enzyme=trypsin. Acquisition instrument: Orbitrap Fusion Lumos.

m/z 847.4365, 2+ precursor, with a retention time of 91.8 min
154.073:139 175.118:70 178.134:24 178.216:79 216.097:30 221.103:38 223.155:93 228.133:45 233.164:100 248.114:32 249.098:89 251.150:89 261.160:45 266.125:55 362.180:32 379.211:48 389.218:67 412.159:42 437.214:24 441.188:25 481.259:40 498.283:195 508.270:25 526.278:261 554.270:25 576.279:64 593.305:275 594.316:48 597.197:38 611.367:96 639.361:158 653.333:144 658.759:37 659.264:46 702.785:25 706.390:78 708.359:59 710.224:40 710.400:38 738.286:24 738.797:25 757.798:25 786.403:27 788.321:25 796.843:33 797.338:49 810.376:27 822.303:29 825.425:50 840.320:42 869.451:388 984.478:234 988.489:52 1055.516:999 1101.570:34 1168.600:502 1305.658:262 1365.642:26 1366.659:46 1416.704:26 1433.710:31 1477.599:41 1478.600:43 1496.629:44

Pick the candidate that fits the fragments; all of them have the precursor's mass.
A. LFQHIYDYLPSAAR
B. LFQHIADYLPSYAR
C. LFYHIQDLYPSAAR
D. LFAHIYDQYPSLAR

Candidate B. The b and y ions that match come to 10 for A, 18 for B, 4 for C and 6 for D.

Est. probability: 99%
Marked peaks:
ion	m/z
y1	175.12
int. HI-28	223.16
a2	233.16
int. HI	251.15
b2	261.16
int. QH	266.13
int. QHI	379.21
b3	389.22
int. HIAD	437.21
a4	498.28
b4-18	508.27
b4	526.28
y5-17	576.28
y5	593.31
a5	611.37
b5	639.36
y11^2	653.33
y6	706.39
y12-18^2	708.36
b6	710.40
b7	825.43
y7	869.45
y8	984.48
b8	988.49
y9	1055.52
b9	1101.57
y10	1168.60
y11	1305.66
y12	1433.71